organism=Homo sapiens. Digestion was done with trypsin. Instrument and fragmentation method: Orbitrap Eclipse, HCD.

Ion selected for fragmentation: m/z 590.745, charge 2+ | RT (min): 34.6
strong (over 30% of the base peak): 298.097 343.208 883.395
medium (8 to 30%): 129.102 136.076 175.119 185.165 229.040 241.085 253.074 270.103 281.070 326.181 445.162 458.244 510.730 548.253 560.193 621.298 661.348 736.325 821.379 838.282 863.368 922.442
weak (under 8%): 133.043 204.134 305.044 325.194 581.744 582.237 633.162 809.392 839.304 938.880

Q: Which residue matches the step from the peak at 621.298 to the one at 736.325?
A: Spacing 115.027 -> aspartate (D), residue mass 115.027.

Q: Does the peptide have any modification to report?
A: Yes, it has carbamidomethylation on C1.

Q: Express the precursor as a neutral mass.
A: Applying (m/z − 1.00728) × 2 yields 1179.475 Da.

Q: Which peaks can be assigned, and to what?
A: 343.208 [y3]; 883.395 [y7]; 298.097 [b2]; 175.119 [y1]; 736.325 [y6]; 510.730 [y8^2]; 621.298 [y5]; 445.162 [b3]; 270.103 [a2]; 326.181 [y3-NH3]; 838.282 [b6]; 560.193 [b4]; 136.076 [imm Y]; 133.043 [a1]; 582.237 [precursor-NH3^2]; 581.744 [precursor-H2O^2]

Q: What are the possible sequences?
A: C[Carbamidomethyl]HFDYDPAR (confidence 0.99)

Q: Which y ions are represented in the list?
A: y1, y3, y5, y6, y7 and y8.

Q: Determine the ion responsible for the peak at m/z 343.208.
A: The identity of the m/z 343.208 peak is y3: the last 3 residues (PAR), charge 1+.

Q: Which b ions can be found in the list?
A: b2, b3, b4 and b6.

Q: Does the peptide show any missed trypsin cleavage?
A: None were missed.